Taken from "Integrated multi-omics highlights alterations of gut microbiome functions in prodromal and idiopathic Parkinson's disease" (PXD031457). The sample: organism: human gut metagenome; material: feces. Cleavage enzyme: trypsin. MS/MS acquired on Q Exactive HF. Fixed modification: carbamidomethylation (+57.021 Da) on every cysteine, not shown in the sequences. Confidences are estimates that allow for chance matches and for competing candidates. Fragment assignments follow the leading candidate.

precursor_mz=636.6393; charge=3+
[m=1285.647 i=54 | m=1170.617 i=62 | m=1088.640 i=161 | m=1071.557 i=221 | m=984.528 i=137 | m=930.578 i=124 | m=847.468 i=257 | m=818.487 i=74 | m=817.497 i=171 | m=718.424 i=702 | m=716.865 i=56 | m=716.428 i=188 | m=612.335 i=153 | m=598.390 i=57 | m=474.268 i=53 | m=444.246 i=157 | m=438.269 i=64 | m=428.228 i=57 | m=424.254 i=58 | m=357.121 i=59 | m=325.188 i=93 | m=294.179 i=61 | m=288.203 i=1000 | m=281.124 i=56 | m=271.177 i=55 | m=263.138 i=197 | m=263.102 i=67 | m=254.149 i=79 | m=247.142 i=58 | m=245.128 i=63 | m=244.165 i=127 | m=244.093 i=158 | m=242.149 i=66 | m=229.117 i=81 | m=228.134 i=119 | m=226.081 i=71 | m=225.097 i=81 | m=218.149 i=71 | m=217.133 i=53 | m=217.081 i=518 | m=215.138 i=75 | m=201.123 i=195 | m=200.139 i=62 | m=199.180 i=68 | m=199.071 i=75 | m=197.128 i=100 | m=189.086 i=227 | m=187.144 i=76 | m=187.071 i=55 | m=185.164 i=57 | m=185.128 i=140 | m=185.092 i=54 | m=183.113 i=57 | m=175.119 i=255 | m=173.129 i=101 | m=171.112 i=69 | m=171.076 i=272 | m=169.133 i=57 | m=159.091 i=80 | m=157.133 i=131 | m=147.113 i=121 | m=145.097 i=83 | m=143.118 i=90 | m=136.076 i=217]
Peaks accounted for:
* 175.12 = y1
* 189.09 = a2
* 199.07 = b2-H2O
* 217.08 = b2
* 244.09 = internal DAG
* 271.18 = y2-NH3
* 288.20 = y2
* 716.43 = y6
* 716.87 = y12++
* 847.47 = y7
* 984.53 = y8
* 1071.56 = y9
* 1170.62 = y10
* 1285.65 = y11
Proposed sequence: TDAGMFDVSHMTIVDLR
Reliability: 0.99
Modifications: none | Elemental formula: C81H130N22O27S2 | Monoisotopic mass: 1906.8917 Da | Bonds covered: 10 of 16